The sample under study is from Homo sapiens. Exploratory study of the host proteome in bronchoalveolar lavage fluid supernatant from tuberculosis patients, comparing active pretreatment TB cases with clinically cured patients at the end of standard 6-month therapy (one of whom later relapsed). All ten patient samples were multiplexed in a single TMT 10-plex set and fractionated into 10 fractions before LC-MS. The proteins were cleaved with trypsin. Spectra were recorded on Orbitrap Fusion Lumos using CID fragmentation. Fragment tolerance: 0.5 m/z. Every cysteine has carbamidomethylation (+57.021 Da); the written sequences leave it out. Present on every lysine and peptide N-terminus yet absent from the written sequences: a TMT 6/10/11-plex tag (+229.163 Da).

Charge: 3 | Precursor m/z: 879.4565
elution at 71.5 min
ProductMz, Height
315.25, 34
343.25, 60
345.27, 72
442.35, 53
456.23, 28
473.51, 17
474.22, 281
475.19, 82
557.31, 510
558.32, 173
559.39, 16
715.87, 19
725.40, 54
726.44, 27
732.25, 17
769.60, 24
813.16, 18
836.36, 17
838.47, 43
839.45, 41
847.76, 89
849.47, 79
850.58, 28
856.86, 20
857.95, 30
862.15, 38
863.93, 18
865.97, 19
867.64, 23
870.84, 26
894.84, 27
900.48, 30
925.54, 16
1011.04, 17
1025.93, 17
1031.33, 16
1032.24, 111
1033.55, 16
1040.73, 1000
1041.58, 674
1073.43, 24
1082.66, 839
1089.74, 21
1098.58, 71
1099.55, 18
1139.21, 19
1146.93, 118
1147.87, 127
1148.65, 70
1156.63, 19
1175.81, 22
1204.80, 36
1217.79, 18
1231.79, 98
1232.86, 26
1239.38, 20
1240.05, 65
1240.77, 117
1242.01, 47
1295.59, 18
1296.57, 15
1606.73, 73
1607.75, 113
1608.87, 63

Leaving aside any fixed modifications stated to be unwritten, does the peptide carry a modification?
No, none to report.

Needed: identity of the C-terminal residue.
Arginine (R)

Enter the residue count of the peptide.
A total of 23 residues.

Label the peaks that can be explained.
345.27: y3 +GLR, 474.22: y4 +E, 849.47: y7 +PYD, 769.60: y14^2, 856.86: y16^2 +SS, 1040.73: y20^2, 1147.87: y22^2 +VD, 343.25: b1 +I, 442.35: b2 +V, 557.31: b3 +D, 725.40: b5 +PA, 838.47: b6 +I, 925.54: b7 +S, 1156.63: b10 +SSG, 1146.93: b20^2, 1231.79: b22^2 +GL, 456.23: y4-H2O, 1606.73: y15-H2O, 1607.75: y15-NH3, 315.25: a1, 847.76: y16-H2O^2 or y16-NH3^2, 475.19: y4 13C, 558.32: b3 13C, 726.44: b5 13C, 850.58: y7 13C, 1608.87: y15-NH3 13C

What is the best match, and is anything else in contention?
IVDPAISSSGPAGSYRPYDEGLR
Reliability: 99%
Alternatives: -

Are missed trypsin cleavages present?
It has none.

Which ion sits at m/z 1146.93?
The ion b20^2 accounts for m/z 1146.93: the first 20 residues (IVDPAISSSGPAGSYRPYDE), charge 2+.

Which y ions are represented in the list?
y3, y4, y7, y14, y16, y20 and y22.